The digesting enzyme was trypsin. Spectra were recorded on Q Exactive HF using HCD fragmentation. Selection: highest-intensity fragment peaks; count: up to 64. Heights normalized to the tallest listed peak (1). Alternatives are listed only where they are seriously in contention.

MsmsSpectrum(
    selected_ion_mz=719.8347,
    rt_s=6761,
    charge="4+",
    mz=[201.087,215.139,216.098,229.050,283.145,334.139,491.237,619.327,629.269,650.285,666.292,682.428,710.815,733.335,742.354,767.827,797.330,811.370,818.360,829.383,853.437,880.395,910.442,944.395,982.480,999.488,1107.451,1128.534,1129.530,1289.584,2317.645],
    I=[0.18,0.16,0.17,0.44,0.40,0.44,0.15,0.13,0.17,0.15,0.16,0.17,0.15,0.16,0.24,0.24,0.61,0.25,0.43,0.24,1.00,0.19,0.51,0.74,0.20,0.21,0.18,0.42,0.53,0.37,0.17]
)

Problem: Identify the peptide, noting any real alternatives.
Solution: AYHEQLSVAEITNMC(+57.02)FEPHNQMVK
Posterior probability: 0.99

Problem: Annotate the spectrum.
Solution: 201.087 -> int. AE, 215.139 -> int. IT, 216.098 -> int. TN, 491.237 -> b9-H2O²⁺, 619.327 -> y5, 629.269 -> b5, 710.815 -> y11²⁺, 742.354 -> b6, 767.827 -> y12²⁺, 811.370 -> b7-H2O, 818.360 -> y13²⁺, 829.383 -> b7, 853.437 -> y7, 910.442 -> b8-H2O, 982.480 -> y8, 999.488 -> b9, 1128.534 -> b10, 1129.530 -> b10 iso1, 1289.584 -> y10

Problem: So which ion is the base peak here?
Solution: The peak at m/z 853.437 is assigned to y7, which represents the last 7 residues (PHNQMVK), charge 1+.